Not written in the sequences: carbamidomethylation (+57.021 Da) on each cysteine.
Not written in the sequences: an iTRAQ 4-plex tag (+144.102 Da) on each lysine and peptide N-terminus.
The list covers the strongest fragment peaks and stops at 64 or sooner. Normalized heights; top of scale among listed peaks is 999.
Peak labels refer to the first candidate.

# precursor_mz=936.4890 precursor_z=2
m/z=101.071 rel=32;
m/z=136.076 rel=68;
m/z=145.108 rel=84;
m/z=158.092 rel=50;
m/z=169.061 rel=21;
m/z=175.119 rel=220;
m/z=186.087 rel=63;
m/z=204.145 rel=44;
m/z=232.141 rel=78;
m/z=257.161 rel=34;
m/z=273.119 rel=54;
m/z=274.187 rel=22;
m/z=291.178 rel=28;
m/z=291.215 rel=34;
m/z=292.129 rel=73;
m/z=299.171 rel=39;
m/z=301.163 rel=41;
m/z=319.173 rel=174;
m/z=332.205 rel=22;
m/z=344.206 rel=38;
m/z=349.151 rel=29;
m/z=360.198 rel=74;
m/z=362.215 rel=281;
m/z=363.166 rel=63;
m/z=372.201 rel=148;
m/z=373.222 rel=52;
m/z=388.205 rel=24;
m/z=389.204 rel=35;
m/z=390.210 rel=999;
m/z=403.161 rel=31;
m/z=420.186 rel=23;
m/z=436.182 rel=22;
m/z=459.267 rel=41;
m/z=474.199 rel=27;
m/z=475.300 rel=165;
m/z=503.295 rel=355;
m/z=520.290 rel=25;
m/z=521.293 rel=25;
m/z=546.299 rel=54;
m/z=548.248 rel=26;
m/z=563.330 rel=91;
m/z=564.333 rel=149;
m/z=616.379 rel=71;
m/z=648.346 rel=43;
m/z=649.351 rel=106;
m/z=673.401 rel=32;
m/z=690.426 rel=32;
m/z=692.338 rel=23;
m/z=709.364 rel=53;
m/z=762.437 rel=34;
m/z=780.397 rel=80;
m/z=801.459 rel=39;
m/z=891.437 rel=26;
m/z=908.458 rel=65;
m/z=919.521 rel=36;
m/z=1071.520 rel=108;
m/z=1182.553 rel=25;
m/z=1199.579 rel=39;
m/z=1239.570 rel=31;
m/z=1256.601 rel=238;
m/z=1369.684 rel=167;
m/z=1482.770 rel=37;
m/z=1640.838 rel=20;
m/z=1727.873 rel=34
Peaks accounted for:
| m/z | ion |
|---|---|
| 175.119 | y1 +R |
| 274.187 | y2 +V |
| 459.267 | y4 +GQ |
| 546.299 | y5 +S |
| 709.364 | y6 +Y |
| 780.397 | y7 +A |
| 908.458 | y8 +Q |
| 1071.520 | y9 +Y |
| 1199.579 | y10 +Q |
| 1256.601 | y11 +G |
| 1369.684 | y12 +L |
| 1482.770 | y13 +I |
| 1640.838 | y15 +SA |
| 232.141 | b1 +S |
| 319.173 | b2 +S |
| 390.210 | b3 +A |
| 503.295 | b4 +I |
| 616.379 | b5 +L |
| 673.401 | b6 +G |
| 801.459 | b7 +Q |
| 158.092 | y1-NH3 |
| 257.161 | y2-NH3 |
| 692.338 | y6-NH3 |
| 891.437 | y8-NH3 |
| 1182.553 | y10-NH3 |
| 1239.570 | y11-NH3 |
| 301.163 | b2-H2O |
| 372.201 | b3-H2O |
| 204.145 | a1 |
| 291.178 | a2 |
| 362.215 | a3 |
| 475.300 | a4 |
| 186.087 | GQ internal |
| 273.119 | SGQ internal |
| 292.129 | QY internal |
| 299.171 | LGQ internal |
| 349.151 | GQY internal |
| 363.166 | YQA internal |
| 420.186 | QYQ internal |
| 436.182 | YSGQ internal |
| 101.071 | Imm-Q |
| 136.076 | Imm-Y |
| 145.108 | intact tag |
Ranked matches:
1. SSAILGQYQAYSGQVR (firm)
Calculated monoisotopic mass: 1870.9659 Da
Precursor mass error: -1.3 ppm
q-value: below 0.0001
Source protein: GDH/6PGL endoplasmic bifunctional protein (H6pd, Q8CFX1)
Protein positions: 303-318
Protein's organism: Mus musculus
Residues the ladder does not order: G13-Q14

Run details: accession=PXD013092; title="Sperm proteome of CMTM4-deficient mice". The sample comes from Mus musculus. Sample conditions: material: sperm; itraq mix: Cmtm4 knockout and wild type. The proteins had been digested by trypsin. The experiment used Q Exactive as its mass spectrometer.